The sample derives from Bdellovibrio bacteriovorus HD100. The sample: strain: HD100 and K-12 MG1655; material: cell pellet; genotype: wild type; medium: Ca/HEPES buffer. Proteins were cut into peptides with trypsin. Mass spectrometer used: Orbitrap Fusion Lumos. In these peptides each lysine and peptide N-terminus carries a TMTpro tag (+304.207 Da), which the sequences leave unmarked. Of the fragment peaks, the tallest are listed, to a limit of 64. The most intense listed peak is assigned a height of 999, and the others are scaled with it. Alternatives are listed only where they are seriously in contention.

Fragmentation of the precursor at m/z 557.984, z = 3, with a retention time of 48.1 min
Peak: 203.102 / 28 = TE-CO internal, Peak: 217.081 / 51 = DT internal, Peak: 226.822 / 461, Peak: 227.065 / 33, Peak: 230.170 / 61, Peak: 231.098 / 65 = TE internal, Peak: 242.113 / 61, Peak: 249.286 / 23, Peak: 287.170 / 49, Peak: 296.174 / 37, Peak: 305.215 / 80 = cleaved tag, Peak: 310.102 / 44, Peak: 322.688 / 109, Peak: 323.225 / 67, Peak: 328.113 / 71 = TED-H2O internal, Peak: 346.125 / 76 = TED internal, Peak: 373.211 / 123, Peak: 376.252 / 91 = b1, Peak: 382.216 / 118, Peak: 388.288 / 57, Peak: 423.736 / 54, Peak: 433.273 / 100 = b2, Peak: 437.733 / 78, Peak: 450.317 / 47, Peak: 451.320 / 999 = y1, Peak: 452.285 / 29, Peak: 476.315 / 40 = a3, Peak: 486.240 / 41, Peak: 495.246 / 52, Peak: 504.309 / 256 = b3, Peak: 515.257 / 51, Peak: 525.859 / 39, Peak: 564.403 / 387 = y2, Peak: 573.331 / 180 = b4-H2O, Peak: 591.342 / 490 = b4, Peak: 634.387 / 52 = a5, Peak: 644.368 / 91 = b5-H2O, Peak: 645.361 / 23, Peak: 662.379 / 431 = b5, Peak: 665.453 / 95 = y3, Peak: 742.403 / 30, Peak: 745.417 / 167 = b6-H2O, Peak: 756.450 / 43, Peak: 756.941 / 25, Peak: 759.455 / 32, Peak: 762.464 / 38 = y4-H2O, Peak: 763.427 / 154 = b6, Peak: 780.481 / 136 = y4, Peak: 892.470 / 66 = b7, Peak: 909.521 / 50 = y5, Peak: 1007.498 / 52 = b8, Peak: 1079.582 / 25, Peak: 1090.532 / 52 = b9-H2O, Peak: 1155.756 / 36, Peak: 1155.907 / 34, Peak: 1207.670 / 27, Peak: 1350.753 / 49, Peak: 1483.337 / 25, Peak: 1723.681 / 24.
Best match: AGASATEDTLK (prob. 99%)
Modifications: only the fixed ones; Molecular formula: C59[13C]14H124N14[15N]4O25; Theoretical neutral mass: 1670.9336 Da; Intensity explained: 68%